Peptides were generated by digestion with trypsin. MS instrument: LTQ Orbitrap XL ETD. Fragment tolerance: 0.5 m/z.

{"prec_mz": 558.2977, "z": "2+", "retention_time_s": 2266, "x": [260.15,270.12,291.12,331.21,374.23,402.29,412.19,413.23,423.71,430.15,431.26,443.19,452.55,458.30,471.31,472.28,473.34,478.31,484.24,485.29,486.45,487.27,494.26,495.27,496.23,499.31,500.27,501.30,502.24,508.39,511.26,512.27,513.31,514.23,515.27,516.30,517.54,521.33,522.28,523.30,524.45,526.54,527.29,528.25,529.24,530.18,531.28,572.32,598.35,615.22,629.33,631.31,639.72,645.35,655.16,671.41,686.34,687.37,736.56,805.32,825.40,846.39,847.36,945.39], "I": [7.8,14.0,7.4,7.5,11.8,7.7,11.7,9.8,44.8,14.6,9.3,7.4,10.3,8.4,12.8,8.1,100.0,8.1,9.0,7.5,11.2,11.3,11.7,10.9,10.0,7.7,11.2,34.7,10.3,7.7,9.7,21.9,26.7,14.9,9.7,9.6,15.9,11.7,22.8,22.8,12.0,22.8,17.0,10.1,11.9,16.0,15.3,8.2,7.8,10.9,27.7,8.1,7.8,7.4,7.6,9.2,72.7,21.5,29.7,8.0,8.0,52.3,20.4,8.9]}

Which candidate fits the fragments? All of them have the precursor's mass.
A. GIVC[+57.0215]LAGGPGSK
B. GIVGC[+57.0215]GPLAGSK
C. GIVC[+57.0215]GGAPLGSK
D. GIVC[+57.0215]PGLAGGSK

The answer is C.

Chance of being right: 99%
Fragment annotation: 270.12: b3 | 291.12: y3 | 402.29: a4 | 412.19: b4-18 | 423.71: y9^2+ | 430.15: b4 | 473.34: y10^2+ | 484.24: y5-17 | 487.27: b5 | 501.30: y5 | 502.24: y5 isotope | 572.32: y6 | 615.22: b7 | 629.33: y7 | 686.34: y8 | 687.37: y8 isotope | 825.40: b9 | 846.39: y9 | 847.36: y9 isotope | 945.39: y10